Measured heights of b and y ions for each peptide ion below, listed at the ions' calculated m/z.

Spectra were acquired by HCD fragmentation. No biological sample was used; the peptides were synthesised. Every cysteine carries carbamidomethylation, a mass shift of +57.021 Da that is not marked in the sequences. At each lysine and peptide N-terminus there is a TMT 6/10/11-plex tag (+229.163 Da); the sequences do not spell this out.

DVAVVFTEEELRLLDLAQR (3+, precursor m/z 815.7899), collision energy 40
175.119	460	y1
303.178	40	y2
345.197	490	b1
374.215	70	y3
444.266	260	b2
487.299	999	y4
492.801	30	y8++
515.303	559	b3
549.343	210	y9++
602.326	120	y5
613.864	50	y10++
614.371	789	b4
678.386	120	y11++
713.440	549	b5
715.410	130	y6
742.907	30	y12++
809.438	80	b12++
828.494	200	y7
860.508	160	b6
865.980	30	b13++
866.965	30	y14++
916.499	80	y15++
922.522	50	b14++
961.556	60	b7
966.033	40	y16++
980.035	390	b15++
1001.552	80	y17++
1036.578	40	b16++
1051.086	130	y18++
1072.096	50	b17++
1090.598	50	b8
1136.125	50	b18++
1219.641	60	b9
1348.683	30	b10

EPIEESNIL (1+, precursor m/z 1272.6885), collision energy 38
359.213	999	b1
456.266	330	b2
569.350	220	b3
698.392	270	b4
827.435	180	b5
914.467	110	b6
1028.510	140	b7
1141.594	10	b8

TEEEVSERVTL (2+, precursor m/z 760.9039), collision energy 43
132.102	90	y1
233.150	180	y2
331.218	310	b1
332.218	50	y3
460.260	320	b2
488.319	270	y4
589.303	470	b3
595.299	150	b8++
595.799	100	y10++
617.362	40	y5
695.357	50	b10++
718.346	999	b4
803.462	140	y7
817.414	340	b5
904.446	180	b6
932.505	80	y8
1033.489	140	b7
1061.547	90	y9
1190.590	50	y10

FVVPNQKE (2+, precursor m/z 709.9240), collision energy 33
377.239	320	b1
422.740	30	y5++
472.274	10	y6++
476.307	539	b2
505.318	70	y2
575.375	849	b3
633.377	50	y3
636.397	210	b7++
747.420	50	y4
786.471	20	b5
844.473	999	y5
914.530	30	b6
943.541	240	y6
1042.609	150	y7

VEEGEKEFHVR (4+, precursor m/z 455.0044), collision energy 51
175.119	789	y1
206.127	210	y3++
274.187	440	y2
329.239	999	b1
411.246	310	y3
458.281	949	b2
522.811	10	y6++
558.315	150	y4
565.827	20	b6++
587.324	300	b3
644.345	210	b4
687.357	60	y5
772.411	30	b9++
773.388	80	b5

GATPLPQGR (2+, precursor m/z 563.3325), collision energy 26
175.119	230	y1
232.140	30	y2
287.192	80	b1
358.229	170	b2
457.252	140	y4
459.276	470	b3
570.336	40	y5
667.389	480	y6
669.413	999	b5
768.436	150	y7
839.473	80	y8
951.546	220	b8

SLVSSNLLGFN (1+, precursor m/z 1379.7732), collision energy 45
133.061	30	y1
317.202	999	b1
430.286	709	b2
529.355	320	b3
616.387	210	b4
703.419	80	b5
817.462	70	b6

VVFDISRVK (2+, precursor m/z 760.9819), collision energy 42
329.239	999	b1
359.742	20	y4++
376.276	589	y1
416.284	240	y5++
428.307	460	b2
473.798	20	y6++
475.344	260	y2
523.813	110	b7++
575.375	120	b3
596.866	30	y8++
631.445	40	y3
690.402	669	b4
803.486	100	b5
831.561	629	y5
890.518	70	b6
946.588	120	y6
1046.620	60	b7
1093.657	190	y7
1145.688	20	b8
1192.725	310	y8

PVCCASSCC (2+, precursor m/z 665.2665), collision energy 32
179.048	999	y1
339.079	879	y2
426.111	180	y3
426.291	270	b2
513.143	70	y4
586.322	190	b3
746.353	300	b4
817.390	669	b5
904.422	669	b6
991.454	470	b7
1151.484	180	b8

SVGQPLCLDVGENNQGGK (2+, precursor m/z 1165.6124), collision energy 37
317.202	400	b1
376.276	150	y1
416.271	270	b2
433.297	150	y2
473.292	360	b3
490.319	559	y3
601.351	999	b4
618.377	150	y4
698.403	70	b5
732.420	130	y5
811.488	160	b6
846.463	170	y6
865.441	20	y14++
971.518	100	b7
975.506	40	y7
1032.527	280	y8
1084.602	40	b8
1131.596	220	y9
1199.629	190	b9
1246.623	100	y10
1298.698	30	b10
1355.719	20	b11
1359.707	40	y11
1484.762	20	b12
1519.737	40	y12
1712.848	20	b14
1729.874	50	y14